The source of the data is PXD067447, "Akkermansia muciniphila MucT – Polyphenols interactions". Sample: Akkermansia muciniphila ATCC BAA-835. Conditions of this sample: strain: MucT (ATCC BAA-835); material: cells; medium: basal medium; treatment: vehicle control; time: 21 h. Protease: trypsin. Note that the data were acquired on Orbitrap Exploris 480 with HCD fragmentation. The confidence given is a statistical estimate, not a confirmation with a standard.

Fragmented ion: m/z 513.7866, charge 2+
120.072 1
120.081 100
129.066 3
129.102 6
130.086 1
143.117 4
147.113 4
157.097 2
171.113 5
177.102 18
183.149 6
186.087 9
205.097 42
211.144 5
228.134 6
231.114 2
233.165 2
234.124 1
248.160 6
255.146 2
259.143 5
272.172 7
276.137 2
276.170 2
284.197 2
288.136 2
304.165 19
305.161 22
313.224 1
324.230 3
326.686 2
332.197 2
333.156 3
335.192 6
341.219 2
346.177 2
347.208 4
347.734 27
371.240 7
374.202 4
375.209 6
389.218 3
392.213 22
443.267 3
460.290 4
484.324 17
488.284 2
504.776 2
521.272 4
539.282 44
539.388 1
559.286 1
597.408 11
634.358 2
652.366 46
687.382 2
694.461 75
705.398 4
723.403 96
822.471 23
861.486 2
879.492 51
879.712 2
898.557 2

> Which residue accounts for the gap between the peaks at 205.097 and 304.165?
The interval measures 99.068 and matches valine (V), residue mass 99.068.

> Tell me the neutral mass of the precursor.
From (m/z − 1.00728) × 2 we get 1025.559 Da.

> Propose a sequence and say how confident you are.
FGVALFGSTK
Conf.: secure
Alternatives: -

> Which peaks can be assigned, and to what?
immonium F = 120.081; y1-H2O = 129.102; y1-NH3 = 130.086; internal VA-CO = 143.117; y1 = 147.113; internal GV = 157.097; internal VA = 171.113; a2 = 177.102; b2 = 205.097; internal GVA = 228.134; y2 = 248.160; a3 = 276.170; internal VAL = 284.197; b3 = 304.165; y6(2+) = 326.686; internal ALF = 332.197; y3 = 335.192; internal GVAL = 341.219; y4-H2O = 374.202; internal ALFG = 389.218; y4 = 392.213; a5 = 460.290; b5 = 488.284; parent-H2O(2+) = 504.776; y5-H2O = 521.272; y5 = 539.282; y6-H2O = 634.358; y6 = 652.366; y7-H2O = 705.398; y7 = 723.403; y8 = 822.471; y9-H2O = 861.486; y9 = 879.492
Probable second peptide in the scan: AGGFPLIVPR [z=2] - b2 = 129.066; b3 = 186.087; y2 = 272.172; b4 = 333.156; y3 = 371.240; y4 = 484.324; y5 = 597.408; y6 = 694.461